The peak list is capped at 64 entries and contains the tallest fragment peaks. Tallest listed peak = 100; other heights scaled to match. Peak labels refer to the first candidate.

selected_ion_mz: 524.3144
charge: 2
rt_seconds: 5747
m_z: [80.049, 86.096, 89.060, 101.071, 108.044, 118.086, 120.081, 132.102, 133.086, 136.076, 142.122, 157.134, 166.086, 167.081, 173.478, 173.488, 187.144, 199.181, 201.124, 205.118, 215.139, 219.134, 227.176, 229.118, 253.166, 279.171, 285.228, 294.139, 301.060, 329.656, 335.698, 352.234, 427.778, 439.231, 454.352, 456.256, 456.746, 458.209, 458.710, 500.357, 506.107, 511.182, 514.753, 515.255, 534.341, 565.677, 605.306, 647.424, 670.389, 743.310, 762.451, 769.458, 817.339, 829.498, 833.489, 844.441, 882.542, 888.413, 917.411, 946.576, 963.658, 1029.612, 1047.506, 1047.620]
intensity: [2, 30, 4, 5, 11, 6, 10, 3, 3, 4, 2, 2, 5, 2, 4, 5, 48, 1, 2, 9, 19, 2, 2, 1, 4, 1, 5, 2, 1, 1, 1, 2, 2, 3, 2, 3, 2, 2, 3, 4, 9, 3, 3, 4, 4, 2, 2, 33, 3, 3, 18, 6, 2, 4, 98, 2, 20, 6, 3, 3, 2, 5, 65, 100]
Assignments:
166.086  y1 +F
279.171  y2 +L
534.341  y4 +RV
647.424  y5 +L
762.451  y6 +D
833.489  y7 +A
946.576  y8 +L
215.139  b2 +TL
670.389  b6
335.698  b6++
769.458  b7 +V
882.542  b8 +L
187.144  a2
1047.620  precursor
201.124  internal-DL-CO
229.118  internal-DL
456.256  internal-ADLR
86.096  imm. L/I
120.081  imm. F
Shortlist:
1) TLADLRVLF 0.99
Modified residues: none | Molecular formula: C49H82N12O13 | Calculated monoisotopic mass: 1046.6124 Da | Precursor mass error: +1.7 ppm | Backbone bonds with an ion: 8 of 8 | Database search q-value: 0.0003 | From protein: Transcription termination factor 2 (TTF2, Q9UNY4) | Residues: 1152-1160 | Organism: Homo sapiens

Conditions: Biological source: Homo sapiens. Recorded for this sample: run type: fraction series; strain: SK-N-MC expressing HLA-A*02:01; material: cells; health: Ewing sarcoma; treatment: untreated; extract: HLA class I peptides (bb7.2 immunoprecipitation); fraction: 1. The peptides went into the measurement without being digested by a protease. Measured on Orbitrap Fusion.